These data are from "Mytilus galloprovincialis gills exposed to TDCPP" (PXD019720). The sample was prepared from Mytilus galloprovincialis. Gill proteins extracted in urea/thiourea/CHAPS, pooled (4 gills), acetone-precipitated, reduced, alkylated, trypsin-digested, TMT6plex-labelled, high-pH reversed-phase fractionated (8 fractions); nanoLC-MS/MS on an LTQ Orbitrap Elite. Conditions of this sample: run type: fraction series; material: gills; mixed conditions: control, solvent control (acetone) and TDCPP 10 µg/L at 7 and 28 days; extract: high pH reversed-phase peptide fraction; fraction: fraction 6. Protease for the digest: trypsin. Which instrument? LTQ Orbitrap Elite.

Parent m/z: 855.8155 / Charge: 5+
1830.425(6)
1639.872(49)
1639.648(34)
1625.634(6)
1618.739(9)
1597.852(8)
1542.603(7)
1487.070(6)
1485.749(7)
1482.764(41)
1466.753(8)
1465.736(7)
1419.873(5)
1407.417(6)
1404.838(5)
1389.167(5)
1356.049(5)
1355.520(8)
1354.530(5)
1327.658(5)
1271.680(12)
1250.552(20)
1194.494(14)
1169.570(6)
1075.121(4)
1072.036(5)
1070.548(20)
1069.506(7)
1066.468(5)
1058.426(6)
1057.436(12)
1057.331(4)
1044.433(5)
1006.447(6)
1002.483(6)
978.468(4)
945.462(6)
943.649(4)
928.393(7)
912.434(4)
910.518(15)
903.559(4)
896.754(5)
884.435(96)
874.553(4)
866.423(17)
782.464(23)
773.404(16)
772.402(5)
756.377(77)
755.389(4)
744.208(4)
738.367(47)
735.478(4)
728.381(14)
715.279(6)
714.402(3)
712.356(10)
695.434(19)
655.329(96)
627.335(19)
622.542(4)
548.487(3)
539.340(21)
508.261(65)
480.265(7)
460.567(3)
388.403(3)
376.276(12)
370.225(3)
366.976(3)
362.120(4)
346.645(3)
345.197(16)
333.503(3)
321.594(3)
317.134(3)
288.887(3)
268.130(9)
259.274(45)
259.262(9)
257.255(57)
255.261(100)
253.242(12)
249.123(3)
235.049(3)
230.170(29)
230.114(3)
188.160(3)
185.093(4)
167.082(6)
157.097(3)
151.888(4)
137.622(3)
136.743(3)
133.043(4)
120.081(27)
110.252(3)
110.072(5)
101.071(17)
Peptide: [+229.1629]-DYFTQPSTC[+57.0215]HEGRPIDC[+57.0215]NDIPDK[+229.1629]C[+57.0215]QSGVYK[+229.1629]
Certainty: probable
Other contenders: none
Modifications: a TMT 6/10/11-plex tag on the N-terminus, carbamidomethylation on C9, carbamidomethylation on C17, a TMT 6/10/11-plex tag on K23, carbamidomethylation on C24 and a TMT 6/10/11-plex tag on K30
Theoretical neutral mass: 4274.0439 Da
Matched intensity: 49%
Backbone bonds with an ion: 13 of 29
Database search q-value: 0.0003
Order not shown by the fragments: P6-T8, C9-D22, G27-V28
Peak assignments: 101.071 (imm. Q), 110.072 (imm. H), 120.081 (imm. F), 133.043 (imm. C(cam)), 157.097 (int GV), 167.082 (int PS-H2O), 185.093 (int PS), 230.114 (int TQ), 230.170 (cleaved tag), 249.123 (int FT), 345.197 (b1), 376.276 (y1), 480.265 (a2), 508.261 (b2), 539.340 (y2), 627.335 (a3), 655.329 (b3), 695.434 (y4), 714.402 (y8²⁺), 728.381 (a4), 738.367 (b4-H2O), 756.377 (b4), 782.464 (y5), 866.423 (b5-H2O), 884.435 (b5), 910.518 (y6), 945.462 (int PDK[+229.1629]C[+57.0215]QS), 1070.548 (y7), 1169.570 (b8)